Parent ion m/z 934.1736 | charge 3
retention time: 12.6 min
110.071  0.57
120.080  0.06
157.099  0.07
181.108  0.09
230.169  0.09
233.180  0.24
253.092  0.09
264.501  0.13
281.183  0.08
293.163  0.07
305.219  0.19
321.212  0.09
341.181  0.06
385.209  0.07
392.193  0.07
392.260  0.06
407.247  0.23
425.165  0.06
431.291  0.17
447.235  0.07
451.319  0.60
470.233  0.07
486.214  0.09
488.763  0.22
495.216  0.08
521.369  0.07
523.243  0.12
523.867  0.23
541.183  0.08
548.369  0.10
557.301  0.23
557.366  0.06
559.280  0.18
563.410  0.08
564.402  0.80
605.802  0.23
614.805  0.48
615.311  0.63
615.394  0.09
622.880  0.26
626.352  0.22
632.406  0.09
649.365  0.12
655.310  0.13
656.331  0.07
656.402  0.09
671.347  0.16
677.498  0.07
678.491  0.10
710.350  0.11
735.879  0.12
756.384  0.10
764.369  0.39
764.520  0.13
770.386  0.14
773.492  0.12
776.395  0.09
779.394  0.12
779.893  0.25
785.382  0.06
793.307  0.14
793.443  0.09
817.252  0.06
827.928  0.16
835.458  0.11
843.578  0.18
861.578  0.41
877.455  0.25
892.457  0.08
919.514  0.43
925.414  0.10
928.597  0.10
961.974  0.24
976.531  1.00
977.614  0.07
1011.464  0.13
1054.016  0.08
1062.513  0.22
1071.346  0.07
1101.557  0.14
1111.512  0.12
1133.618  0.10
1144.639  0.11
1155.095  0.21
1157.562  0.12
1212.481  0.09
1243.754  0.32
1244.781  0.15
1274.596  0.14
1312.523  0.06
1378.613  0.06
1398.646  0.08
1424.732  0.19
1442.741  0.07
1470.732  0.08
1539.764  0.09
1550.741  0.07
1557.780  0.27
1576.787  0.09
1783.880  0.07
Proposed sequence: (tmtpro)-DTQDIVHDLESPGIDPSIIK(tmtpro), 99%
Molecular formula: C111[13C]14H204N26[15N]4O41; Error: -5.8 ppm; Matched intensity: 51%; Source protein: Microtubule-actin cross-linking factor 1, isoforms 6/7 (MACF1, O94854); Position in protein: 2149-2168; Precursor neutral mass: 2799.499 Da
Fragment matches:
ion	m/z
y1	451.32
y2	564.40
y3	677.50
y4	764.52
y5	861.58
y5 2+	431.29
y9	1243.75
b4	764.37
b5	877.46
b6	976.53
b7 2+	557.30
b8 2+	614.81
b9 2+	671.35
b10	1470.73
b10 2+	735.88
b11	1557.78
b11 2+	779.39
b12 2+	827.93
b17 2+	1062.51
y5-H2O	843.58
y13-H2O 2+	835.46
b8-H2O 2+	605.80
b11-H2O	1539.76
b11-H2O 2+	770.39
b15-NH3 2+	961.97
b17-NH3 2+	1054.02
a10	1442.74
int. HD	253.09
int. HDLE	495.22
imm H	110.07
b8 2+ M+1	615.31

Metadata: organism=Homo sapiens. Conditions of this sample: run type: fraction series; material: spinal cord tissue; extract: high-pH reversed-phase peptide fraction; fraction: 62. Protein digestion was performed with trypsin. How were the spectra acquired? On Orbitrap Astral, using HCD.